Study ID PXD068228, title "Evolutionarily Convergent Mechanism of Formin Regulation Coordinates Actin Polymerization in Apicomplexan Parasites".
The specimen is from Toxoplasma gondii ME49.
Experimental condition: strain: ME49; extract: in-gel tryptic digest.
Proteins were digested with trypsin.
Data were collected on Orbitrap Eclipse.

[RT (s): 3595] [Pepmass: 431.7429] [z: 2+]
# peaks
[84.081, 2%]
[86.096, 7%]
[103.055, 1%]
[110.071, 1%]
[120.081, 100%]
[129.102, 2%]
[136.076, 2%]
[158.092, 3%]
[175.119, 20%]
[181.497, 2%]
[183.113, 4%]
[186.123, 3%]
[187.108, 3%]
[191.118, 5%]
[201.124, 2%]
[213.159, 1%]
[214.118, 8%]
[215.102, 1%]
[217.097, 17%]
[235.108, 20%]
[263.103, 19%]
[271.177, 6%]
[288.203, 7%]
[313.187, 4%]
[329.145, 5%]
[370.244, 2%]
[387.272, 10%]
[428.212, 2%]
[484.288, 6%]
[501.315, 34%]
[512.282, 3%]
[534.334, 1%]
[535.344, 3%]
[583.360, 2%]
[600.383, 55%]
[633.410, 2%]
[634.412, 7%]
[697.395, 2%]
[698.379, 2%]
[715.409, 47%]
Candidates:
  FDVNVLR: 0.99
Chemical formula: C39H63N11O11
Precursor error: +0.5 ppm
Explained intensity: 87%
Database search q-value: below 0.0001
Source protein: Phosphatidylserine decarboxylase proenzyme, mitochondrial (TGME49_225550, S8F0R8)
Organism: Toxoplasma gondii
Order not shown by the fragments: none
Fragment matches: 86.10 = Imm-L/I; 120.08 = Imm-F; 158.09 = y1-17; 175.12 = y1; 186.12 = internal VN-28; 187.11 = internal DV-28; 213.16 = internal VL; 214.12 = internal VN; 215.10 = internal DV; 235.11 = a2; 263.10 = b2; 271.18 = y2-17; 288.20 = y2; 313.19 = internal VNV; 329.15 = internal DVN; 370.24 = y3-17; 387.27 = y3; 428.21 = internal DVNV; 484.29 = y4-17; 501.32 = y4; 583.36 = y5-17; 600.38 = y5; 697.40 = y6-18; 698.38 = y6-17; 715.41 = y6